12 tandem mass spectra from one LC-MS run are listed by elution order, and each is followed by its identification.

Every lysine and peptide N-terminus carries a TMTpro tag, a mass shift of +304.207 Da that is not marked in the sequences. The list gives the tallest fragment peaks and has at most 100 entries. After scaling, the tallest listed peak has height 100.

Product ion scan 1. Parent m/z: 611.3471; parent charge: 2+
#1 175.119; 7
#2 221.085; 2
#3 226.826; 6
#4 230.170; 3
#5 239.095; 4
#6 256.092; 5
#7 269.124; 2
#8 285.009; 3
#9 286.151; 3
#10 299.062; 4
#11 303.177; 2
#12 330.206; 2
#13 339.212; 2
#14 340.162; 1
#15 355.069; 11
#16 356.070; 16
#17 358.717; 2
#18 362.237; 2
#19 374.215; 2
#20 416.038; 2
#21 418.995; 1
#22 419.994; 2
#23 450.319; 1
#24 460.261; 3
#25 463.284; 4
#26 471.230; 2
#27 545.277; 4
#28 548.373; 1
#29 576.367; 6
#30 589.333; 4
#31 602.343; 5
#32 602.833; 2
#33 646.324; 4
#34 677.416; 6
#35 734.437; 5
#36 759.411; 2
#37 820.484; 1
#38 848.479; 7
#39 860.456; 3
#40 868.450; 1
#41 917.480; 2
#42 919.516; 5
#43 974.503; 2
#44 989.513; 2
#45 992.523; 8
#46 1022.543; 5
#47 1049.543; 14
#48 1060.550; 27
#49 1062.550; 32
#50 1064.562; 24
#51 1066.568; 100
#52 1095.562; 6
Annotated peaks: 175.119 is y1 +R; 303.177 is y2 +Q; 374.215 is y3 +A; 545.277 is y5 +GN; 646.324 is y6 +T; 759.411 is y7 +L; 860.456 is y8 +T; 362.237 is b1 +G; 463.284 is b2 +T; 576.367 is b3 +L; 677.416 is b4 +T; 734.437 is b5 +G; 848.479 is b6 +N; 919.516 is b7 +A; 286.151 is y2-NH3; 471.230 is y4-NH3; 548.373 is a3; 820.484 is a6; 602.343 is p-H2O(2+); 602.833 is p-NH3(2+)
Best hit: GTLTGNAQR
Est. probability: 99%
Elemental formula: C44[13C]7H89N15[15N]2O17
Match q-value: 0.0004
Residues the ladder does not order: none

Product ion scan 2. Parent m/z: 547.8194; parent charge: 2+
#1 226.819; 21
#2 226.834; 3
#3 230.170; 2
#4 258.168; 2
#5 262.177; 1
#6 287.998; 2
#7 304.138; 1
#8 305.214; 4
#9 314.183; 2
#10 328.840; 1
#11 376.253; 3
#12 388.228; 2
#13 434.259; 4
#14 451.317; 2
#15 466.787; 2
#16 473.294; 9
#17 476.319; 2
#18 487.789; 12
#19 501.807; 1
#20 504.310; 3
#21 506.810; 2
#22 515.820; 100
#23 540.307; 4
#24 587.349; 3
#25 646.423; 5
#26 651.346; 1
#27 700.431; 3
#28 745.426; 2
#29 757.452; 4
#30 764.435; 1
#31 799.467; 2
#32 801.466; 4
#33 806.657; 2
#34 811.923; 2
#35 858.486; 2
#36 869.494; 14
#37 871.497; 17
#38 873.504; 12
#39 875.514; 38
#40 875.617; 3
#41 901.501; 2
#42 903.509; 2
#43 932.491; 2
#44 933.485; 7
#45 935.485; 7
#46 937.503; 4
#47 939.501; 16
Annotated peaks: 376.253 is b1 +A; 504.310 is b2 +Q; 651.346 is b3 +M(+15.99); 764.435 is b4 +I; 314.183 is y3-NH3; 587.349 is b3-CH4SO; 700.431 is b4-CH4SO; 757.452 is b5-CH4SO; 903.509 is b6-NH3; 476.319 is a2; 515.820 is p-CH4SO(2+); 305.214 is whole tag
Best hit: AQM(+15.99)IGVR
Est. probability: 90%
Elemental formula: C40[13C]7H84N12[15N]2O13S
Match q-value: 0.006
Residues the ladder does not order: G5-R7

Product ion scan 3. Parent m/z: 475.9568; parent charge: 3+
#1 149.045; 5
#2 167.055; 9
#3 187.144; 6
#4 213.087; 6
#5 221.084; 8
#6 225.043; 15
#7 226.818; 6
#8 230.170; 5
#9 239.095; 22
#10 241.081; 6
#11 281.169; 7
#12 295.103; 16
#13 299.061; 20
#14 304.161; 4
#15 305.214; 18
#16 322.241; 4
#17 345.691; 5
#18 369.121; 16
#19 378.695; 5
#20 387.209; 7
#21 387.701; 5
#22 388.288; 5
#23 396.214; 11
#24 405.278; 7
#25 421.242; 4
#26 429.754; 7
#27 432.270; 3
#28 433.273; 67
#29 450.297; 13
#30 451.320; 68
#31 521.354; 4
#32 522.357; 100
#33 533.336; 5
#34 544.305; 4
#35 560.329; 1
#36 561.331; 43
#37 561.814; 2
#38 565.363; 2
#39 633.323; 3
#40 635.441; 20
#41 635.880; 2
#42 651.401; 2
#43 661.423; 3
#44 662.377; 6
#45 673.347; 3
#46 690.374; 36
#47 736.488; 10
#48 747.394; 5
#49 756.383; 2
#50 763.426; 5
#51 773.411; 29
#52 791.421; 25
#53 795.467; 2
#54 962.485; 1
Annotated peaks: 451.320 is y1 +K; 522.357 is y2 +A; 635.441 is y3 +L; 736.488 is y4 +T; 433.273 is b1 +Q; 561.331 is b2 +Q; 690.374 is b3 +E; 791.421 is b4 +T; 544.305 is b2-NH3; 673.347 is b3-NH3; 773.411 is b4-H2O; 405.278 is a1; 533.336 is a2; 662.377 is a3; 763.426 is a4; 305.214 is whole tag
Best hit: QQETLAK
Est. probability: 99%
Elemental formula: C50[13C]14H110N12[15N]4O19
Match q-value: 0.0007
Residues the ladder does not order: none

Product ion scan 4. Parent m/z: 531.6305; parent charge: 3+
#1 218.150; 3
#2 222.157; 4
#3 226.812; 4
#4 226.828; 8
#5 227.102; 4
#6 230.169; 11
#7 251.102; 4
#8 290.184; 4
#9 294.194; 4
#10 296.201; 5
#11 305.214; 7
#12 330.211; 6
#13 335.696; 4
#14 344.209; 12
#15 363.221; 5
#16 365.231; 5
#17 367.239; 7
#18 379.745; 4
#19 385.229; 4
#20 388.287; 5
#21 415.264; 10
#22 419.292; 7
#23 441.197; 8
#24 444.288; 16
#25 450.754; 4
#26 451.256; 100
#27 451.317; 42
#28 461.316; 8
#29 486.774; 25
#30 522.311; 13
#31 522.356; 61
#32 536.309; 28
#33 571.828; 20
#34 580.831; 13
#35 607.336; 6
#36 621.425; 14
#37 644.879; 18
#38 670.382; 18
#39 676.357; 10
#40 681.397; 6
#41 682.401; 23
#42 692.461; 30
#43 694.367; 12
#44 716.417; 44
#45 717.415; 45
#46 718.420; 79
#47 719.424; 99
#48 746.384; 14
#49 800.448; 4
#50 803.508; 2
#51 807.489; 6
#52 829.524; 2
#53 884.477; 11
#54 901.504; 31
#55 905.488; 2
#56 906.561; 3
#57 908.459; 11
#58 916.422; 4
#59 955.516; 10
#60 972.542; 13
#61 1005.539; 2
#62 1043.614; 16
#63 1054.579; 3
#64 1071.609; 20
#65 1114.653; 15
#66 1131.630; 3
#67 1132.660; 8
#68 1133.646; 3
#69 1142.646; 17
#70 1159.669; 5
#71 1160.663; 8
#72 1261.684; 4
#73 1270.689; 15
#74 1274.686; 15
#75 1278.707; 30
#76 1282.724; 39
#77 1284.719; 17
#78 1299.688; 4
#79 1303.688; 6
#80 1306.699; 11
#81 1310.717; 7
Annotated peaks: 451.317 is y1 +K; 522.356 is y2 +A; 800.448 is y4 +DY; 607.336 is b4; 694.367 is b5 +S; 908.459 is b7 +VD; 676.357 is b5-H2O; 305.214 is whole tag
Best hit: SGTGSVDYAK
Est. probability: 90%
Elemental formula: C57[13C]14H115N13[15N]4O23
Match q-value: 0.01
Residues the ladder does not order: S1-G4

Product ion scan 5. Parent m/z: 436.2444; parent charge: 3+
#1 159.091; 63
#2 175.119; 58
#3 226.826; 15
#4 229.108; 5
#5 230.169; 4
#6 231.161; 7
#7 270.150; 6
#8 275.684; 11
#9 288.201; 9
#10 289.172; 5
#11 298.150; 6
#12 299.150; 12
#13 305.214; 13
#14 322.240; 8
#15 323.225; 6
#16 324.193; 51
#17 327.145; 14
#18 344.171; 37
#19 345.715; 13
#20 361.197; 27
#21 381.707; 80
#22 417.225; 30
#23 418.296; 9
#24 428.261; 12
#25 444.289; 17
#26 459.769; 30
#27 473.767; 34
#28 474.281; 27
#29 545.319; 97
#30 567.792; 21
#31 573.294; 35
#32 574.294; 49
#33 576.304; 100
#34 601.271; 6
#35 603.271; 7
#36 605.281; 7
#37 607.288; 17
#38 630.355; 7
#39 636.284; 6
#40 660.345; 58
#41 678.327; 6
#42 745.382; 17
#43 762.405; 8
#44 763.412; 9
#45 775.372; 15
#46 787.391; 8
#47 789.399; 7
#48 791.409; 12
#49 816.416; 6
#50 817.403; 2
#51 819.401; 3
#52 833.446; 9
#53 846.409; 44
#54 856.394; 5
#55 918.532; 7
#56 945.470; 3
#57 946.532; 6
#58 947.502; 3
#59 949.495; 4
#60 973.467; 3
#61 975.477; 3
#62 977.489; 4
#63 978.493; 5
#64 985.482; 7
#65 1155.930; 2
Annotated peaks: 175.119 is y1 +R; 361.197 is y2 +W; 474.281 is y3 +L; 545.319 is y4 +A; 660.345 is y5 +D; 775.372 is y6 +D; 846.409 is y7 +A; 231.161 is b1(2+) +R; 324.193 is b3(2+) +AD; 762.405 is b4 +D; 381.707 is b4(2+); 833.446 is b5 +A; 417.225 is b5(2+); 946.532 is b6 +L; 473.767 is b6(2+); 344.171 is y2-NH3; 630.355 is b3-NH3; 745.382 is b4-NH3; 816.416 is b5-NH3; 918.532 is a6; 159.091 is W immonium; 305.214 is whole tag
Best hit: RADDALWR
Est. probability: 99%
Elemental formula: C51[13C]7H92N16[15N]2O16
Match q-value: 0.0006
Residues the ladder does not order: none

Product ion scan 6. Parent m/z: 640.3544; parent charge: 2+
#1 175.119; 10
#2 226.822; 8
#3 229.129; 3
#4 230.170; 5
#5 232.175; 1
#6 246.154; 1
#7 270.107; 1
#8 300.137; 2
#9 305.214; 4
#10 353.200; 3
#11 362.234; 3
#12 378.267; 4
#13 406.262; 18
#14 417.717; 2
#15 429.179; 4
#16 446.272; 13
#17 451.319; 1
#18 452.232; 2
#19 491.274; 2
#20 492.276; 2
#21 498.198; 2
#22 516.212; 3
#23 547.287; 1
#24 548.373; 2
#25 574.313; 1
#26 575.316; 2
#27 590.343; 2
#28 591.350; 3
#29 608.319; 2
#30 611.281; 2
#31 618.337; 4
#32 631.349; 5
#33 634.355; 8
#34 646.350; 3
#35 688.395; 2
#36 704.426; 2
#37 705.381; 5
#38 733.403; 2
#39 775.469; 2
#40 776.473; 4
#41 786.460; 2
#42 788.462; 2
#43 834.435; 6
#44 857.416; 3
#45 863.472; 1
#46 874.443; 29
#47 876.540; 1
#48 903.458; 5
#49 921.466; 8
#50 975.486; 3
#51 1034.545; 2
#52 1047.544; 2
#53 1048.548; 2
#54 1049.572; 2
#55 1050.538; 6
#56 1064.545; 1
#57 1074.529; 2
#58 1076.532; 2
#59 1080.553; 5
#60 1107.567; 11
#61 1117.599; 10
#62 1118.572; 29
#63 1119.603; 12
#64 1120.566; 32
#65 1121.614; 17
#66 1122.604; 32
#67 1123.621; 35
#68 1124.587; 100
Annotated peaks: 175.119 is y1 +R; 246.154 is y2 +A; 446.272 is y4 +SI; 575.316 is y5 +E; 646.350 is y6 +A; 874.443 is y8 +PM; 406.262 is b1 +T; 634.355 is b3 +PM; 834.435 is b5 +AE; 921.466 is b6 +S; 1034.545 is b7 +I; 229.129 is y2-NH3; 857.416 is y8-NH3; 903.458 is b6-H2O; 378.267 is a1; 631.349 is p-H2O(2+); 300.137 is int PMA; 429.179 is int PMAE; 516.212 is int PMAES; 305.214 is whole tag
Best hit: TPMAESIAR
Est. probability: 99%
Elemental formula: C48[13C]7H95N13[15N]2O17S
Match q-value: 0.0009
Residues the ladder does not order: P2-M3

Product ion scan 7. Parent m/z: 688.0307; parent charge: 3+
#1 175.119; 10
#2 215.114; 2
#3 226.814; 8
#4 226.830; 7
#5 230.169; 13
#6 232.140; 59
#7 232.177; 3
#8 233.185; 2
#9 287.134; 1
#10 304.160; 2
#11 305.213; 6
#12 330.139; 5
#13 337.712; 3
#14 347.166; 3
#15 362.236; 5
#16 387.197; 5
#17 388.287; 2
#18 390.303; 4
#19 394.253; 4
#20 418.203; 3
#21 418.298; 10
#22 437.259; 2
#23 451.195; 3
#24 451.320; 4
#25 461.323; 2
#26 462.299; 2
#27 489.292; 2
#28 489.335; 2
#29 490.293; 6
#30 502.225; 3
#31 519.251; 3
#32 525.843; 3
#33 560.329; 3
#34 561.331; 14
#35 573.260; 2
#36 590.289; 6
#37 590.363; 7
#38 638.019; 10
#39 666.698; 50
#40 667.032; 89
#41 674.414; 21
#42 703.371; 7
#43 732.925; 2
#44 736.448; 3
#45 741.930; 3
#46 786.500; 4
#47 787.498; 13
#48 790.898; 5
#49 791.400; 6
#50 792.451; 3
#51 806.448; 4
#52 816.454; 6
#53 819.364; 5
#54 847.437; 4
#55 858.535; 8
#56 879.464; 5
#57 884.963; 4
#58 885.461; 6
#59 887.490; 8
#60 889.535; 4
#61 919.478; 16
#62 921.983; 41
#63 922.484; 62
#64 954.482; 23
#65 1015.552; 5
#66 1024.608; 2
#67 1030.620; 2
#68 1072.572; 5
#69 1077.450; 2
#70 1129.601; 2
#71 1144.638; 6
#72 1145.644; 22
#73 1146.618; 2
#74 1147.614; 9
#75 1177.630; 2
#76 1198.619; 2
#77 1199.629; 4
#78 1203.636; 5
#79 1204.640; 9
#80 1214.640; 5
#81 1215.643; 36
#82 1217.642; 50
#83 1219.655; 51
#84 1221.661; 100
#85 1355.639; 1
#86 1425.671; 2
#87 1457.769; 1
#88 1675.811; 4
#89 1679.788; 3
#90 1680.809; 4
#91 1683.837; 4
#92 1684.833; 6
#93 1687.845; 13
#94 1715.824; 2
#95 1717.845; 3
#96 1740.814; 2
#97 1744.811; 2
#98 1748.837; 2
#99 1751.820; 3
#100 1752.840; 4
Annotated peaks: 175.119 is y1 +R; 304.160 is y2 +E; 451.195 is y3 +M(+15.99); 418.298 is b1 +I; 489.335 is b2 +A; 461.323 is b3(2+) +K; 525.843 is b4(2+) +E; 590.363 is b5(2+) +E; 741.930 is b8(2+) +MAT; 806.448 is b9(2+) +E; 287.134 is y2-NH3; 387.197 is y3-CH4SO; 819.364 is y7-CH4SO; 1077.450 is y9-CH4SO; 732.925 is b8-H2O(2+); 390.303 is a1; 666.698 is p-CH4SO(3+); 305.213 is whole tag; 667.032 is p-CH4SO(3+)+i
Best hit: IAKEEMATEM(+15.99)ER
Est. probability: 90%
Elemental formula: C74[13C]14H150N18[15N]4O29S2
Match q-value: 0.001
Residues the ladder does not order: M6-T8
Further peaks fit a co-eluting peptide: GQAIIATADGR/2 at m/z 688.89, with 232.140 is y2; 347.166 is y3; 418.203 is y4; 490.293 is b2; 519.251 is y5; 561.331 is b3; 590.289 is y6; 674.414 is b4; 703.371 is y7; 787.498 is b5; 816.454 is y8; 858.535 is b6; 887.490 is y9; 1015.552 is y10; 1030.620 is b8; 1145.644 is b9

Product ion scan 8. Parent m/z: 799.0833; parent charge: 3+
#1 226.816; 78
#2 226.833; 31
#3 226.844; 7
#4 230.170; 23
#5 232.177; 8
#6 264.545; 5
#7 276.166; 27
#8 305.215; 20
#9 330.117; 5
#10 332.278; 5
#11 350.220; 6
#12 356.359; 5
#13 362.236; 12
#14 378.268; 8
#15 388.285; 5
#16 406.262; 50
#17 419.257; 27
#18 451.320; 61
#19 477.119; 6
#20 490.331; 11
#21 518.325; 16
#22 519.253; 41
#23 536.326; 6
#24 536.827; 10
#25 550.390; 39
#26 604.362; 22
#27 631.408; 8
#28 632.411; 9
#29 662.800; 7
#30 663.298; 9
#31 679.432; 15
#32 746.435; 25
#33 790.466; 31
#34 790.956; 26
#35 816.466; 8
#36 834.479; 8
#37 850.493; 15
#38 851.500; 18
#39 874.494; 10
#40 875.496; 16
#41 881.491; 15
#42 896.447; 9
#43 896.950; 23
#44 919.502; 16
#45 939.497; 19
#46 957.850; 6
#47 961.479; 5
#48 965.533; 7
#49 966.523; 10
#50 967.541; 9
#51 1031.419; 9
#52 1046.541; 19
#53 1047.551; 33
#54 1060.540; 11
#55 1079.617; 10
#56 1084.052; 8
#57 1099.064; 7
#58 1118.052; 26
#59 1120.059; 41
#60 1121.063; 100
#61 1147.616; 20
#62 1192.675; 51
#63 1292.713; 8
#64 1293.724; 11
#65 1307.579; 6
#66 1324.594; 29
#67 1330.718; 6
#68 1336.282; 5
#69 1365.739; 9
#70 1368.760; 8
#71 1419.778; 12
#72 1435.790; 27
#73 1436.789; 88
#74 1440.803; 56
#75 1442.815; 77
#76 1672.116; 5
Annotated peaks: 276.166 is y2 +TR; 519.253 is y4 +NE; 1031.419 is y8; 1324.594 is y11 +PPV; 662.800 is y11(2+); 896.447 is y15(2+); 362.236 is b1 +G; 604.362 is b3 +LE; 536.326 is b7(2+); 881.491 is b13(2+); 1060.540 is b16(2+) +DNE; 305.215 is whole tag; 663.298 is y11(2+)+i
Best hit: GLETPLRPPVHEMDNETR
Est. probability: 90%
Elemental formula: C96[13C]7H168N28[15N]2O33S
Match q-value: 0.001
Residues the ladder does not order: L2-E3, T4-R7, P8-V10, H11-M13, N15-E16, T17-R18
Further peaks fit a co-eluting peptide: NVLDQGDVK/2 at m/z 798.47, with 451.320 is y1; 518.325 is b2; 550.390 is y2; 631.408 is b3; 746.435 is b4; 850.493 is y5; 874.494 is b5; 1046.541 is b7

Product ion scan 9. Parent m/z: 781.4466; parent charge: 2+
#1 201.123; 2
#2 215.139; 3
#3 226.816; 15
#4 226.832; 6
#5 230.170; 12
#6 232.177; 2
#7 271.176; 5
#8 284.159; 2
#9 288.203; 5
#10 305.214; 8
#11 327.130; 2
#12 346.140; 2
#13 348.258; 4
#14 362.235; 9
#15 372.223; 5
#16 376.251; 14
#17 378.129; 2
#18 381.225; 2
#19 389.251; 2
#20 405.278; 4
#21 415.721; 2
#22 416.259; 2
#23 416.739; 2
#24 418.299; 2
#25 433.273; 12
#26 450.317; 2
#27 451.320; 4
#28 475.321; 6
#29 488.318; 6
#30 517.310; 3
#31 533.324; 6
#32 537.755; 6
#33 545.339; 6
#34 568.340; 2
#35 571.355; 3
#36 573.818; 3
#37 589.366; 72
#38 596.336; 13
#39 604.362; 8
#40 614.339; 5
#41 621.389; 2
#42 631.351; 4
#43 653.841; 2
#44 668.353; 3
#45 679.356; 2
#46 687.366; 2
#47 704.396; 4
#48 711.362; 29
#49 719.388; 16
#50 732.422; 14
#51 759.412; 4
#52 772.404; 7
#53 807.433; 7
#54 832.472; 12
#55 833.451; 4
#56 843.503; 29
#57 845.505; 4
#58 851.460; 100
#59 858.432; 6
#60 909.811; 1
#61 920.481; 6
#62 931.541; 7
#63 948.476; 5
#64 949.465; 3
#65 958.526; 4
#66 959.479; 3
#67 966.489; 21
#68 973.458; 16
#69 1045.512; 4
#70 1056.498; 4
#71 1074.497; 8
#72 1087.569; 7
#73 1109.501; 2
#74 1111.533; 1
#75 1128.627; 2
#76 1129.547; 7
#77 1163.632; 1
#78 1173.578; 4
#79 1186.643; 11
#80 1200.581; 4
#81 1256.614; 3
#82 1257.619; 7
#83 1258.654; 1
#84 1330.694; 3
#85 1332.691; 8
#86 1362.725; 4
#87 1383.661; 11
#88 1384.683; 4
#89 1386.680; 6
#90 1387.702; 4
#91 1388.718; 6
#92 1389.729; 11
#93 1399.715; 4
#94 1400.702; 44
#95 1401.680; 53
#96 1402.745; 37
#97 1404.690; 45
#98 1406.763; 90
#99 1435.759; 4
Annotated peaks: 288.203 is y2 +IR; 416.259 is y3 +Q; 517.310 is y4 +T; 631.351 is y5 +N; 843.503 is y7 +LV; 958.526 is y8 +D; 1087.569 is y9 +E; 1186.643 is y10 +V; 376.251 is b1 +A; 475.321 is b2 +V; 604.362 is b3 +E; 719.388 is b4 +D; 832.472 is b5 +L; 931.541 is b6 +V; 271.176 is y2-NH3; 1128.627 is b8-H2O; 348.258 is a1; 305.214 is whole tag
Best hit: AVEDLVNTQIR
Est. probability: 90%
Elemental formula: C61[13C]7H117N17[15N]2O22
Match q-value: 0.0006
Residues the ladder does not order: I10-R11

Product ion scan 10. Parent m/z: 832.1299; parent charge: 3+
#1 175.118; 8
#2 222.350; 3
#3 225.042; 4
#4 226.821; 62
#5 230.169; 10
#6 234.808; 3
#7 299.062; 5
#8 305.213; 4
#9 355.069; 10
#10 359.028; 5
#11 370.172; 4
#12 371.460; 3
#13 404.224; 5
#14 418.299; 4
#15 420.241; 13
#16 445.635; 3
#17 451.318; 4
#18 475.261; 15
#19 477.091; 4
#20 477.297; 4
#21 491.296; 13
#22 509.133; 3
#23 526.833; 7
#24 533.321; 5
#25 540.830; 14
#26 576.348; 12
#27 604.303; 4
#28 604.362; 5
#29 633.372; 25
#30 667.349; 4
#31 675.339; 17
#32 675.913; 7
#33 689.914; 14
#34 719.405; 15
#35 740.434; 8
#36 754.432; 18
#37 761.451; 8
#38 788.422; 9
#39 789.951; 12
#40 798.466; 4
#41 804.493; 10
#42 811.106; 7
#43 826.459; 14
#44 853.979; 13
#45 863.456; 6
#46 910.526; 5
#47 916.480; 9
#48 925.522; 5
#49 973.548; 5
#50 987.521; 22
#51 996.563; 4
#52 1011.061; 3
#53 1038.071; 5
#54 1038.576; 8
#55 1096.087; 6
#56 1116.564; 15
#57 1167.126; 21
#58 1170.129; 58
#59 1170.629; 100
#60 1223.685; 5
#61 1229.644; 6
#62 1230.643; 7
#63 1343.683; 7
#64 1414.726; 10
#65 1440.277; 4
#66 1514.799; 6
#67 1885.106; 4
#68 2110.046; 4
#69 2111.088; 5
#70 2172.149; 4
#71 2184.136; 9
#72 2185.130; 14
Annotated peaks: 175.118 is y1 +R; 404.224 is y3 +QT; 475.261 is y4 +A; 604.303 is y5 +E; 675.339 is y6 +A; 788.422 is y7 +L; 916.480 is y8 +Q; 987.521 is y9 +A; 1116.564 is y10 +E; 1229.644 is y11 +L; 1343.683 is y12 +N; 1414.726 is y13 +A; 973.548 is y15(2+) +KV; 1038.071 is y16(2+) +E; 420.241 is b1 +D; 491.296 is b3(2+) +EK; 540.830 is b4(2+) +V; 576.348 is b5(2+) +A; 633.372 is b6(2+) +N; 689.914 is b7(2+) +L; 754.432 is b8(2+) +E; 789.951 is b9(2+) +A; 853.979 is b10(2+) +Q; 910.526 is b11(2+) +L; 826.459 is p-NH3(3+); 305.213 is whole tag; 1038.576 is y16(2+)+i; 1230.643 is y11+i
Best hit: DEKVANLEAQLAEAQTR
Est. probability: 99%
Elemental formula: C94[13C]14H182N26[15N]4O36
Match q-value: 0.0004
Residues the ladder does not order: Q15-T16

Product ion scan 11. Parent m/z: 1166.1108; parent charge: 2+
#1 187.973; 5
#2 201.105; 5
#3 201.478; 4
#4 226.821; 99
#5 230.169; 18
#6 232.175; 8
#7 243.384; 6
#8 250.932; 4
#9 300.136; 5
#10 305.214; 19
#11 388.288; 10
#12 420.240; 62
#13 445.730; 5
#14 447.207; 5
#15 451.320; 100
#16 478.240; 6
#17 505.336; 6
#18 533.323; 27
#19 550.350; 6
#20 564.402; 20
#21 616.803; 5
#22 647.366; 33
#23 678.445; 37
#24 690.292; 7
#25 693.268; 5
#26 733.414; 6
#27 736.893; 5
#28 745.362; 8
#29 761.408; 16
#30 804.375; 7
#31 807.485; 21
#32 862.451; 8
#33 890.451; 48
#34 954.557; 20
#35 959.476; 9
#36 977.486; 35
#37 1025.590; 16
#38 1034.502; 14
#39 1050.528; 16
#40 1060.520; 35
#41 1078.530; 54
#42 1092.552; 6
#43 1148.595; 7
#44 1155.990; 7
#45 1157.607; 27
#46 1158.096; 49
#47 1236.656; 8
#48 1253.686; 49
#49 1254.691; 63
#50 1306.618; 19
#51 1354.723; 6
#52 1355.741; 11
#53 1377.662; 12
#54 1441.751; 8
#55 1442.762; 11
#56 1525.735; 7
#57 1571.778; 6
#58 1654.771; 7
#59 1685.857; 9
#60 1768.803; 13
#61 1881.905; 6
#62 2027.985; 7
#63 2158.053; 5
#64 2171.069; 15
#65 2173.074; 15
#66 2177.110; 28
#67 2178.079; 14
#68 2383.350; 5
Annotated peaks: 451.320 is y1 +K; 564.402 is y2 +I; 678.445 is y3 +N; 807.485 is y4 +E; 954.557 is y5 +F; 1025.590 is y6 +A; 1253.686 is y8 +PM; 1354.723 is y9 +T; 1441.751 is y10 +S; 420.240 is b1 +D; 533.323 is b2 +L; 647.366 is b3 +N; 761.408 is b4 +N; 890.451 is b5 +E; 977.486 is b6 +S; 1078.530 is b7 +T; 1306.618 is b9 +PM; 1377.662 is b10 +A; 1236.656 is y8-NH3; 959.476 is b6-H2O; 1060.520 is b7-H2O; 733.414 is a4; 862.451 is a5; 1050.528 is a7; 300.136 is int PMA; 447.207 is int PMAF; 690.292 is int PMAFEN; 305.214 is whole tag; 1254.691 is y8+i; 1442.762 is y10+i
Best hit: DLNNESTPMAFENIK
Est. probability: 99%
Elemental formula: C89[13C]14H165N21[15N]4O33S
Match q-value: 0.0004
Residues the ladder does not order: P8-M9

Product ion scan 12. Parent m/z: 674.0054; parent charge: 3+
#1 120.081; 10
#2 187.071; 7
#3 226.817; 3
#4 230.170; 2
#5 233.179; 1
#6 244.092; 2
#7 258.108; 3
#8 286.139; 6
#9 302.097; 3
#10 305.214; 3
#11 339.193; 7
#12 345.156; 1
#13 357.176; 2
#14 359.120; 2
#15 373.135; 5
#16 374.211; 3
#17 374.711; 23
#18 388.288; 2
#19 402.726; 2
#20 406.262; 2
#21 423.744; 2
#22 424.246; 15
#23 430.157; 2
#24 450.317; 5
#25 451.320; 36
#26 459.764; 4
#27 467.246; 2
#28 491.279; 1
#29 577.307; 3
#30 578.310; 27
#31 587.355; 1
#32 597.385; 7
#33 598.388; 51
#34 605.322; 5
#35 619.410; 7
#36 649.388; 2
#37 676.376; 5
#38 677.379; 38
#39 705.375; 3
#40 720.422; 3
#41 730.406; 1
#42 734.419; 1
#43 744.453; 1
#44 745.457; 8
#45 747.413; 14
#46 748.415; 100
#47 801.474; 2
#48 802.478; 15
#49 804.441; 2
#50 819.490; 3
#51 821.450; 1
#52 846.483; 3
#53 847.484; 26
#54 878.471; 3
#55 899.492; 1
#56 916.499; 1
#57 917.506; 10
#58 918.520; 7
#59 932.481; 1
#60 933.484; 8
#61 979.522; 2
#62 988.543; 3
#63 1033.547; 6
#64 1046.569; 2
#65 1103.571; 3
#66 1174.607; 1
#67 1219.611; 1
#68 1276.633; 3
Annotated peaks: 587.355 is y5; 734.419 is y6 +F; 821.450 is y7 +S; 878.471 is y8 +G; 979.522 is y9 +T; 491.279 is b2 +GE; 605.322 is b3 +N; 120.081 is F immonium; 305.214 is whole tag
Best hit: GENYDGTTGSFADLLR
Est. probability: 90%
Elemental formula: C81[13C]7H135N21[15N]2O31
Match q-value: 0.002
Residues the ladder does not order: G1-E2, Y4-T7, A12-R16
Further peaks fit a co-eluting peptide: TGDVAVADADGFFK/3 at m/z 674.37, with 451.320 is y1; 578.310 is b3; 598.388 is y2; 677.379 is b4; 745.457 is y3; 748.415 is b5; 802.478 is y4; 847.484 is b6; 917.506 is y5; 918.520 is b7; 988.543 is y6; 1033.547 is b8; 1103.571 is y7; 1174.607 is y8; 1219.611 is b10; 1276.633 is b11

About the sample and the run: The sample was digested using trypsin. Measured on Orbitrap Fusion Lumos.